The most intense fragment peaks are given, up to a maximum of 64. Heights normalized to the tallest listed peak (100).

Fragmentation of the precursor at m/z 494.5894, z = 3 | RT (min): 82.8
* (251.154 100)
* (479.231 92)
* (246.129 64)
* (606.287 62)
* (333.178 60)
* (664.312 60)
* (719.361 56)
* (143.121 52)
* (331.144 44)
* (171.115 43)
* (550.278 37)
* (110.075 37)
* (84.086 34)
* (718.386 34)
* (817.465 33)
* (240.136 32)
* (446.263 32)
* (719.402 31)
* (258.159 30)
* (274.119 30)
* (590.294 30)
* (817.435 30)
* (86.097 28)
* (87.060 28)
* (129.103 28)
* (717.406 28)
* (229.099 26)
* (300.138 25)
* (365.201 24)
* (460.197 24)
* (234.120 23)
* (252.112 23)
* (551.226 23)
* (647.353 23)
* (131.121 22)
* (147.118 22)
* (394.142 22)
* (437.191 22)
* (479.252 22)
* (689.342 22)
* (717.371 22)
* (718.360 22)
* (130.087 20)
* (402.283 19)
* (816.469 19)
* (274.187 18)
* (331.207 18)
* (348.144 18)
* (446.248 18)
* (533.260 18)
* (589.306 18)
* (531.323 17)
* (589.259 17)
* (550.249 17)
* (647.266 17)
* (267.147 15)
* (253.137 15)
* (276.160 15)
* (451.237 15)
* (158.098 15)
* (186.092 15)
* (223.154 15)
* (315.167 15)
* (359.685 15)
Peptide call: LHNNANVLC[+57.0215]LGEK 99%
Modified residues: carbamidomethylation on C9; Calculated monoisotopic mass: 1480.7456 Da; Precursor mass error: +0.5 ppm; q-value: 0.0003; Measured neutral mass: 1480.746 Da; Residues whose order the peaks leave open: L1-H2, E12-K13
Peaks accounted for: 251.154 (b2); 479.231 (b4); 606.287 (y5); 333.178 (y3); 664.312 (b6); 719.361 (y6); 331.144 (internal C[+57.0215]LG); 550.278 (b5); 446.263 (y4); 86.097 (imm. L/I); 129.103 (y1-H2O); 437.191 (internal HNNA); 130.087 (y1-NH3); 589.259 (y5-NH3); 276.160 (y2); 223.154 (a2); 315.167 (y3-H2O)

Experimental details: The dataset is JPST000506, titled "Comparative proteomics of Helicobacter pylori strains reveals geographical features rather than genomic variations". Experimental condition: organism: Helicobacter pylori. For digestion, trypsin was used.